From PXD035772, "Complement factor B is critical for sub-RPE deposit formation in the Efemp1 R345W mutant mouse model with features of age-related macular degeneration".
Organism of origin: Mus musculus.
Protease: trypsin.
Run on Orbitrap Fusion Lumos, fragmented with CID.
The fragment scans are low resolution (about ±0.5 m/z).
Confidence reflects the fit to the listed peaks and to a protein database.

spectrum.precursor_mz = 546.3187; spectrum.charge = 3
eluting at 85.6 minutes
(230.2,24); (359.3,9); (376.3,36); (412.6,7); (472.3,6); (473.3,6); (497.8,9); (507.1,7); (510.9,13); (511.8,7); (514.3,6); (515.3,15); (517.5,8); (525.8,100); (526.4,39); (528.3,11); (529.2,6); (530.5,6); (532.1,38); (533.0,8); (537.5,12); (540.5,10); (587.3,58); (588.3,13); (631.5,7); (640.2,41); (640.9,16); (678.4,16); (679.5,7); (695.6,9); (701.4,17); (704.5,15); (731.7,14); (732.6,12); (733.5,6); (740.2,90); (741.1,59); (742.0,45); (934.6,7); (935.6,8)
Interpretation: [TMT6plex]-ELDNLQYRK[TMT6plex]
P(correct): 0.99
Calculated mass: 1635.9350 Da; Bonds covered: 6 of 8; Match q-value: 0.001; Observed mass: 1635.934 Da
Peaks accounted for: 376.3 = y1; 695.6 = y3; 525.8 = y6 2+; 640.2 = y8 2+; 359.3 = b1; 472.3 = b2; 587.3 = b3; 701.4 = b4; 514.3 = y2-H2O; 515.3 = y2-NH3; 678.4 = y3-NH3; 540.5 = p-H2O 3+; 588.3 = b3 M+1; 679.5 = y3-NH3 M+1